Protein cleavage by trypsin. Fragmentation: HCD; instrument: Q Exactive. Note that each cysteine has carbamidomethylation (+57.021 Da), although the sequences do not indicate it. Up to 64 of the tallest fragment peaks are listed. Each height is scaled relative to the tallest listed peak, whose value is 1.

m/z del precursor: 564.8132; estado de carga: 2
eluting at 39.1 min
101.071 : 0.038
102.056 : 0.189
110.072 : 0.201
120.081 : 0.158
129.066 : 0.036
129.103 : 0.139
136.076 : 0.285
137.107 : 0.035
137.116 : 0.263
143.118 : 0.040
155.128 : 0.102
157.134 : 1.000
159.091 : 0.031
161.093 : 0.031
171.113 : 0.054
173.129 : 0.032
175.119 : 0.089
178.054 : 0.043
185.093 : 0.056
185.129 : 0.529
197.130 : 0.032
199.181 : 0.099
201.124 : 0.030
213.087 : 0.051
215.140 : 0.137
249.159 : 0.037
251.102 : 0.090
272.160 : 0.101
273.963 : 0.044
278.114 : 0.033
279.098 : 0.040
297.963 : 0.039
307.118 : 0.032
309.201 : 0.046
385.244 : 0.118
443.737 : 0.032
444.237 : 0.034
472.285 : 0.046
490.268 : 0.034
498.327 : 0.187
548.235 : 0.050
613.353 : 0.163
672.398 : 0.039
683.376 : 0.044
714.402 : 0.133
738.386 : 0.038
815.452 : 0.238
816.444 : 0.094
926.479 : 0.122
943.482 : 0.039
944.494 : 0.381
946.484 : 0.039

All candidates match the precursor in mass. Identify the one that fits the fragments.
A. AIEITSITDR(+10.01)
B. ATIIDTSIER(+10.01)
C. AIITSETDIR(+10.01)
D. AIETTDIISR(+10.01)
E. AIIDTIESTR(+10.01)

D fits best.

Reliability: very strong, 99%
Peak annotations:
- immonium E, 102.056
- a_2, 157.134
- internal-IS-CO, 173.129
- b_2, 185.129
- internal-IS, 201.124
- y_2, 272.160
- y_3, 385.244
- y_4, 498.327
- y_5, 613.353
- y_6, 714.402
- y_7, 815.452
- b_9-H2O, 926.479
- b_9, 944.494